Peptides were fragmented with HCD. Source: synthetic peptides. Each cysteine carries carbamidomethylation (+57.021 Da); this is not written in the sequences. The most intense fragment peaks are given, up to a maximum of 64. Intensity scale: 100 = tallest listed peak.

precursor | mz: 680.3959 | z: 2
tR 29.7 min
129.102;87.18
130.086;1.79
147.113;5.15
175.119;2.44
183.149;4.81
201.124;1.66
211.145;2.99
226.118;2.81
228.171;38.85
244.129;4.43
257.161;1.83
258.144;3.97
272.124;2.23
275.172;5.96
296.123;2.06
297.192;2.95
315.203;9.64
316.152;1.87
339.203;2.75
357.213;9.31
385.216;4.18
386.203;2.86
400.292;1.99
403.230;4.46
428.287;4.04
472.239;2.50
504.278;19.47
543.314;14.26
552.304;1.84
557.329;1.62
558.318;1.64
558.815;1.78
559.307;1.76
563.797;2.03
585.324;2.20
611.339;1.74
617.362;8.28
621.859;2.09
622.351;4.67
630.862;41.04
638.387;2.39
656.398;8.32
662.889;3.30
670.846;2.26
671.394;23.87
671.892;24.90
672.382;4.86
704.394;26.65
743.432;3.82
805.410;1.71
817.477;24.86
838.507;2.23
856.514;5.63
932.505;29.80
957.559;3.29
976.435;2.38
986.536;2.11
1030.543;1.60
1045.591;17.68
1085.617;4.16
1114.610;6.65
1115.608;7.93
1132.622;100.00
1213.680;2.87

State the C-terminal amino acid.
Lysine (K)

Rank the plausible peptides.
1) VKSLDLSITQQK: confident

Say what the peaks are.
y1+: 147.113
y2+: 275.172
y3+: 403.230
y4+: 504.278
y5+: 617.362
y6+: 704.394
y7+: 817.477
y8+: 932.505
y9+: 1045.591
y10+: 1132.622
y11++: 630.862
b2+: 228.171
b3+: 315.203
b4+: 428.287
b5+: 543.314
b6+: 656.398
b7+: 743.432
b8+: 856.514
b9+: 957.559
b10+: 1085.617
b11+: 1213.680
y1-H2O+: 129.102
y1-NH3+: 130.086
y2-H2O+: 257.161
y2-NH3+: 258.144
y3-NH3+: 386.203
y10-H2O+: 1114.610
y11-H2O++: 621.859
y11-NH3++: 622.351
b2-NH3+: 211.145
b3-H2O+: 297.192
b6-H2O+: 638.387
b8-H2O+: 838.507
a4+: 400.292
precursor-H2O++: 671.394
int. SL: 201.124
int. SLD: 316.152
precursor-H2O++ isotope: 671.892
y10-H2O+ isotope: 1115.608

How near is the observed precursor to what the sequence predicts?
Compared with the calculated m/z (680.3957), the error amounts to +0.2 ppm.

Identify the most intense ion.
The ion at m/z 1132.622 is y10+, corresponding to the last 10 residues (SLDLSITQQK), charge 1+.

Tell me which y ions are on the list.
y1, y2, y3, y4, y5, y6, y7, y8, y9, y10 and y11.

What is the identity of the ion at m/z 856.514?
The peak at m/z 856.514 comes from b8+, that is, the first 8 residues (VKSLDLSI), charge 1+.